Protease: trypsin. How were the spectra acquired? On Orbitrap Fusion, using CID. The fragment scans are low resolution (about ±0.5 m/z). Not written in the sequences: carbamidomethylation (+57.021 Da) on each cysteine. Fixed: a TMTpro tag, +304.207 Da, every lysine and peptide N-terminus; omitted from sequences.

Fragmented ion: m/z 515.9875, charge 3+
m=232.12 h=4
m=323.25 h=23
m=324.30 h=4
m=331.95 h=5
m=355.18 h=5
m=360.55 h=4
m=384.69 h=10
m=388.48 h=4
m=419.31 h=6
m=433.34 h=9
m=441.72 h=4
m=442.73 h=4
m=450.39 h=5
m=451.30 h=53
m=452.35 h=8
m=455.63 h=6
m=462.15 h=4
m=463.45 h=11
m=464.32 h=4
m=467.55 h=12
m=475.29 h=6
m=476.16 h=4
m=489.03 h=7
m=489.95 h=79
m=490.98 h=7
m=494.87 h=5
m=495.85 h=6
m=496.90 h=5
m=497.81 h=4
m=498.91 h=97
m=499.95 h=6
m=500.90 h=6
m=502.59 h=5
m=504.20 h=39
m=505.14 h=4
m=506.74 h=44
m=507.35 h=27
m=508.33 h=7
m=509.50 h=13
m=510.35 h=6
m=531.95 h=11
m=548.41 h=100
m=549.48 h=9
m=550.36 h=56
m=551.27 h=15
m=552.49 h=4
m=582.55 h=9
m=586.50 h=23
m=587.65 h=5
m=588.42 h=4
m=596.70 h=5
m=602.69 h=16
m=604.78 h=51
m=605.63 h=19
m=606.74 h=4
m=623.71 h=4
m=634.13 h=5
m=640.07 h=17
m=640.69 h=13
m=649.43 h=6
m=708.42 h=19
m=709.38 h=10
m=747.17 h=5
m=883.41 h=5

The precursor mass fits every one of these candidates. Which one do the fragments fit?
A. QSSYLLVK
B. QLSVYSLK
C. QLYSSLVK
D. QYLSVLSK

C fits best.

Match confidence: high, 98%
Annotation: {"b7++": 548.41, "b6++": 498.91, "b6-H2O++": 489.95, "y2": 550.36, "y1": 451.30, "y2 isotope": 551.27, "b1 or y1-H2O": 433.34, "y1 isotope": 452.35, "y6++": 500.90, "y5++": 419.31, "b5": 883.41}